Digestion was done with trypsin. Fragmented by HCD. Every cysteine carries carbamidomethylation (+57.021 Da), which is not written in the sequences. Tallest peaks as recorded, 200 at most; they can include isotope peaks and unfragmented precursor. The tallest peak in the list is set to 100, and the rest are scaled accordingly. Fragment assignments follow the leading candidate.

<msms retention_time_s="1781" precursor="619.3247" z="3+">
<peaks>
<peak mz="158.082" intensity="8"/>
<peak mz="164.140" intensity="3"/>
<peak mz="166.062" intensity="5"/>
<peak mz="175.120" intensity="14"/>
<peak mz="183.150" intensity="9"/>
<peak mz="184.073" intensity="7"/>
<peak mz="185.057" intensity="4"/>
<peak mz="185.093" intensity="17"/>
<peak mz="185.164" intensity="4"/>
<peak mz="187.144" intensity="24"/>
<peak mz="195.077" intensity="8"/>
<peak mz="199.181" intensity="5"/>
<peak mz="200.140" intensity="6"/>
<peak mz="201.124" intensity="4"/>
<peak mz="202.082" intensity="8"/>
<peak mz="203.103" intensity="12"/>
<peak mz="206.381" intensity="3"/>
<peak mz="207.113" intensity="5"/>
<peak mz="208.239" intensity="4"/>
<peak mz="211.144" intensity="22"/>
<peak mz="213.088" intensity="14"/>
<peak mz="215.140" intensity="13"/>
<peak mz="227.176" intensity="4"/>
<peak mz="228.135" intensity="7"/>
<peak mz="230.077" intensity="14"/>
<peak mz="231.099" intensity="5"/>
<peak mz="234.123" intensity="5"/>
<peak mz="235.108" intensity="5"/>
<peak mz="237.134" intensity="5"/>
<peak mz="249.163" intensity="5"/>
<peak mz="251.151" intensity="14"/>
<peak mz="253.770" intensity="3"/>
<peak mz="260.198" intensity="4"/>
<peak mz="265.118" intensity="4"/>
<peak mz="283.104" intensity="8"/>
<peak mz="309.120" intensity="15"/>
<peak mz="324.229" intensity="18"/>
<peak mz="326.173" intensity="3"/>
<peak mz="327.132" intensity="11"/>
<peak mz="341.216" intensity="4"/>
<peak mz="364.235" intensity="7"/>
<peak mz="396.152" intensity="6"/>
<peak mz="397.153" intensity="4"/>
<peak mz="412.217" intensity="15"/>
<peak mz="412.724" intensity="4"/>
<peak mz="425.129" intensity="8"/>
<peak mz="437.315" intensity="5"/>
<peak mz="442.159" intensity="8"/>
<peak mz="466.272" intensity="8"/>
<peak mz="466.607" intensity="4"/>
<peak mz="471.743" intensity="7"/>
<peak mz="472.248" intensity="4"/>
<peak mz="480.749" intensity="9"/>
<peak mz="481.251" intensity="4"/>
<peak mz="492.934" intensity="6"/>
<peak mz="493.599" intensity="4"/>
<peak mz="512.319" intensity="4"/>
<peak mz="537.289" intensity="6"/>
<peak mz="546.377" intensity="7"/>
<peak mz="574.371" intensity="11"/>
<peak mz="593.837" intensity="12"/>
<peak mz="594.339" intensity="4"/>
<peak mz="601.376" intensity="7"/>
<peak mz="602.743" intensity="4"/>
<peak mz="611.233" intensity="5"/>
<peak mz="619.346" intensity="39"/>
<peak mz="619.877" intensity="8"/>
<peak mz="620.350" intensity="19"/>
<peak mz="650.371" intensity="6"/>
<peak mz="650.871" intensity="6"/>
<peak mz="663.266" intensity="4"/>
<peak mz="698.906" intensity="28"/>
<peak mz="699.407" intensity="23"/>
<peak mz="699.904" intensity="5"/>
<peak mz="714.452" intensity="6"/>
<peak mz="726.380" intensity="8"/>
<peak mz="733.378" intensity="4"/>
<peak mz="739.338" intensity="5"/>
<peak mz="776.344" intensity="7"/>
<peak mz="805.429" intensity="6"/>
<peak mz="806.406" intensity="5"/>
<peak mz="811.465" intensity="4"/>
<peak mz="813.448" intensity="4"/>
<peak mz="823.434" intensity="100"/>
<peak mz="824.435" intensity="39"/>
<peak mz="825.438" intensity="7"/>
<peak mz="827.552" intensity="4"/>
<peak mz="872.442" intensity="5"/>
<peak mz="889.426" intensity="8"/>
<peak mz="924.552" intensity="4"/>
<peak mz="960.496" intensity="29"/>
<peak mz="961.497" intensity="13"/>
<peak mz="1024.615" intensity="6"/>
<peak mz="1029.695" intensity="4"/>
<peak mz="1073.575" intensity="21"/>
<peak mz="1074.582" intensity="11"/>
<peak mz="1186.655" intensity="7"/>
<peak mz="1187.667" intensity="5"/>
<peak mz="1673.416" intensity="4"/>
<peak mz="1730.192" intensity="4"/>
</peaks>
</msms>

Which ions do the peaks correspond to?
- y1, 175.120
- int PL-CO, 183.150
- int PS, 185.093
- int LI-CO, 199.181
- int ND-CO, 202.082
- a2, 203.103
- int PL, 211.144
- b2-H2O, 213.088
- int LI, 227.176
- int ND, 230.077
- b2, 231.099
- int LH, 251.151
- int PLI, 324.229
- int DPL, 326.173
- b3-H2O, 327.132
- int ILH, 364.235
- y7^2+, 412.217
- int PLIL, 437.315
- b4-H2O, 442.159
- y8-H2O^2+, 471.743
- y8-H2O^2+ isotope, 472.248
- y8^2+, 480.749
- y8^2+ isotope, 481.251
- y9^2+, 537.289
- int PLILH, 574.371
- y10^2+, 593.837
- y10^2+ isotope, 594.339
- y11^2+, 650.371
- y11^2+ isotope, 650.871
- y12^2+, 698.906
- y12^2+ isotope, 699.407
- y12^2+ 2nd isotope, 699.904
- y6, 726.380
- y7-H2O, 805.429
- y7-NH3, 806.406
- y14^2+, 813.448
- y7, 823.434
- y7 isotope, 824.435
- y7 2nd isotope, 825.438
- y8, 960.496
- y8 isotope, 961.497
- y9, 1073.575
- y9 isotope, 1074.582
- y10, 1186.655
- y10 isotope, 1187.667

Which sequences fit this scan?
ETNDPLILHPSTSYIR, 99%